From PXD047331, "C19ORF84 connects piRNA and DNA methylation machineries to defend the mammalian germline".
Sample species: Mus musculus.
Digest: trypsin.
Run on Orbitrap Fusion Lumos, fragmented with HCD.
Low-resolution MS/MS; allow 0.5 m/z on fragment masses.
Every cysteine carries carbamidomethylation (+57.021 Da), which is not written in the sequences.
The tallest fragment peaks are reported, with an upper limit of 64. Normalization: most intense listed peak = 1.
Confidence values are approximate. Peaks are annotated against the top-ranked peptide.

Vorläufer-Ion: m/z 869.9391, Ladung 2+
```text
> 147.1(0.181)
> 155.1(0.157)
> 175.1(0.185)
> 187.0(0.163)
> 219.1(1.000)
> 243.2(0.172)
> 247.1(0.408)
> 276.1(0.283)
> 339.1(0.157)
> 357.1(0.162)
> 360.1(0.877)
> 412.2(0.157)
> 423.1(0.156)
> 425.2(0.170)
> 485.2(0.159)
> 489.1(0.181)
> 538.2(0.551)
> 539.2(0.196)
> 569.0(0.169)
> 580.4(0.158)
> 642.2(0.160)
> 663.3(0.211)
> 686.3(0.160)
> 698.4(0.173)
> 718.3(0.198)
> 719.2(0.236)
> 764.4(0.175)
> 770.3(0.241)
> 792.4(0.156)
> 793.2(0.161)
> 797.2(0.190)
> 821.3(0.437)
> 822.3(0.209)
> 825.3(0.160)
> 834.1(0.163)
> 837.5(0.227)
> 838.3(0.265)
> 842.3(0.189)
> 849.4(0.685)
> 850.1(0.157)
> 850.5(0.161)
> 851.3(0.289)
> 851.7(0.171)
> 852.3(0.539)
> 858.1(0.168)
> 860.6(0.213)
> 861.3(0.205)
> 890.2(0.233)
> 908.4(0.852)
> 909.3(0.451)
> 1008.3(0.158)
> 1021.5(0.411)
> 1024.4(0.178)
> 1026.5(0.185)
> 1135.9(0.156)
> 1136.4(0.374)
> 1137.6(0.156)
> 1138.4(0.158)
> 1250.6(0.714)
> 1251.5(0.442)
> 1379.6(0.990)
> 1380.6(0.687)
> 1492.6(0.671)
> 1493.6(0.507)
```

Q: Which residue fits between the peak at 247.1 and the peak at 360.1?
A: The distance between the peaks is 113.0, which fits the residue mass of leucine or isoleucine (L/I), 113.1.

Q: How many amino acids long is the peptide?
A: Residue count: 15.

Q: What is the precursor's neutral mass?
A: The value is 1737.864 Da, the product of (m/z − 1.00728) and 2.

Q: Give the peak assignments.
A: [(175.1, "y1"), (276.1, "y2"), (423.1, "y3"), (538.2, "y4"), (764.4, "y6"), (821.3, "y7"), (908.4, "y8"), (1021.5, "y9"), (1136.4, "y10"), (569.0, "y10^2+"), (1250.6, "y11"), (1379.6, "y12"), (1492.6, "y13"), (247.1, "b2"), (360.1, "b3"), (489.1, "b4"), (718.3, "b6"), (219.1, "a2"), (539.2, "y4 iso1"), (822.3, "y7 iso1"), (909.3, "y8 iso1"), (1251.5, "y11 iso1"), (1380.6, "y12 iso1"), (1493.6, "y13 iso1")]

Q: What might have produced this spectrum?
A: M(+15.99)VIENDLSGLIDFTR
Confidence: 99%